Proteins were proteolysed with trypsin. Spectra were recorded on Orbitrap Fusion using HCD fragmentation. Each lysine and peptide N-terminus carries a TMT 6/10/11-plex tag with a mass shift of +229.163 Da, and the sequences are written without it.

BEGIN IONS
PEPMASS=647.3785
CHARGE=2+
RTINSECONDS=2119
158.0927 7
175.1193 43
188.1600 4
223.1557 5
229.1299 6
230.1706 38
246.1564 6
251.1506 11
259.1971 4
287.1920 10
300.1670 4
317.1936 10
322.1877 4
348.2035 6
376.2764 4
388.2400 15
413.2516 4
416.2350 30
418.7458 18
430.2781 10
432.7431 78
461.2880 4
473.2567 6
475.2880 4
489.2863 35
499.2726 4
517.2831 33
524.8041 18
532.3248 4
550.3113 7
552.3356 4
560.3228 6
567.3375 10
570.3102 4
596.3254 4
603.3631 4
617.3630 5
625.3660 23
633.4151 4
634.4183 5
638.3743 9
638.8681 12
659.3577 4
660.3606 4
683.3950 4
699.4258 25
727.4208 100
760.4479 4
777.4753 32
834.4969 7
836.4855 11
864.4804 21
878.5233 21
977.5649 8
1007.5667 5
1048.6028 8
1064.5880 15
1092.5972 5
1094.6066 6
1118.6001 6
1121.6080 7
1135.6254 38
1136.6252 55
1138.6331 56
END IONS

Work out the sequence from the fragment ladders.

The precursor at m/z 647.3785 with charge 2+ has a neutral mass of 1292.742 Da.

For the y series, read from the C-terminus and start from water plus a proton (19.018):
y1 175.1193: +156.1015 = R
y2 246.1564: +71.0371 = A
y3 317.1936: +71.0372 = A
y4 430.2781: +113.0845 = L/I
y5 567.3375: +137.0594 = H
y7 777.4753: +210.1378 = possibly L/I + P
y8 878.5233: +101.0480 = T
y9 1007.5667: +129.0434 = E
Subtracting the last y ion from MH+: 286.18 = G with the terminal +229.16

Stepping through the b ions from the N-terminus, beginning from a proton (1.007):
b1 287.1920: +286.1847 = G with the terminal +229.16
b2 416.2350: +129.0430 = E
b3 517.2831: +101.0481 = T
b5 727.4208: +210.1377 = possibly L/I + P
b6 864.4804: +137.0596 = H
b7 977.5649: +113.0845 = L/I
b8 1048.6028: +71.0379 = A
From the last b ion to the whole peptide (MH+, less water): 227.14 = possibly A + R, or L/I + N, or Q + V

Together the steps give GET[gap 210.1377]HLAAR, with each open stretch written as its mass. Each L may be isoleucine.

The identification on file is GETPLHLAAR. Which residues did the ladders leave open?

PL weighs 210.137, for the gap of 210.1377.
Peptide mass: 1292.740 Da (calculated).

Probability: 0.99
Annotation:
ion	m/z
y1	175.1193
y2	246.1564
y3	317.1936
y4	430.2781
y5	567.3375
y7	777.4753
y8	878.5233
y9	1007.5667
b1	287.1920
b2	416.2350
b3	517.2831
b5	727.4208
b6	864.4804
b6^2	432.7431
b7	977.5649
b7^2	489.2863
b8	1048.6028
b8^2	524.8041
b9^2	560.3228
y1-NH3	158.0927
y2-NH3	229.1299
y3-NH3	300.1670
y4-NH3	413.2516
y5-NH3	550.3113
y7-NH3	760.4479
b3-H2O	499.2726
b4-H2O	596.3254
a1	259.1971
a2	388.2400
a5	699.4258
a6	836.4855
parent-H2O^2	638.3743
parent-NH3^2	638.8681
internal LH-CO	223.1557
internal LH	251.1506
internal HLA	322.1877
internal PLH	348.2035
internal PLHL	461.2880
internal PLHLA	532.3248
internal PLHLAA	603.3631
cleaved tag	230.1706